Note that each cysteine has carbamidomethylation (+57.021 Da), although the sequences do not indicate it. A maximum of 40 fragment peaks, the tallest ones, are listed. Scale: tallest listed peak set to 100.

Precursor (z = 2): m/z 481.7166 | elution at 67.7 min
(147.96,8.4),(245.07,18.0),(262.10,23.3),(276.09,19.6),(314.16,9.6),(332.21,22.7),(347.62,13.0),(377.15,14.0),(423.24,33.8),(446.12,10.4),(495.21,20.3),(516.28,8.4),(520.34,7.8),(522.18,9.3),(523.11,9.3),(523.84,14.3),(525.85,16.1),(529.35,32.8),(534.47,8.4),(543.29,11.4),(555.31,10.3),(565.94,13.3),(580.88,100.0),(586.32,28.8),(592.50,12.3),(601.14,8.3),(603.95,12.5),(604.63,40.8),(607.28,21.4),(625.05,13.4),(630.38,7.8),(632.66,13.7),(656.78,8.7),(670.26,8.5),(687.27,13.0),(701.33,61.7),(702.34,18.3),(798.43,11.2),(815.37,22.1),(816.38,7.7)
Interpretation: FNDYFKE
ID confidence: firm, 99%
Molecular formula: C46H59N9O14
Calculated monoisotopic mass: 961.4181 Da
Error: +0.5 ppm
Explained intensity: 39%
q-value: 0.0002
Observed mass: 961.419 Da
Stretches of unproven order: F1-N2
Peak assignments: {"y1+": 147.96, "b2-NH3+": 245.07, "b2+": 262.10, "y2+": 276.09, "b3+": 377.15, "y3+": 423.24, "b4-H2O+": 522.18, "y4+": 586.32, "b5-NH3+": 670.26, "b5+": 687.27, "y5+": 701.33, "y5+ isotope": 702.34, "b6-NH3+ or y6-NH3+": 798.43, "y6+ or b6+": 815.37}

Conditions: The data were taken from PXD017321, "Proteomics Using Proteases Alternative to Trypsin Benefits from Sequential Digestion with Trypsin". Sampled organism(s): Schizosaccharomyces pombe OY26. The peptide ions were fragmented by CID; the mass spectrometer was LTQ Orbitrap Elite. Fragment masses are of low resolution, good to about 0.5 m/z.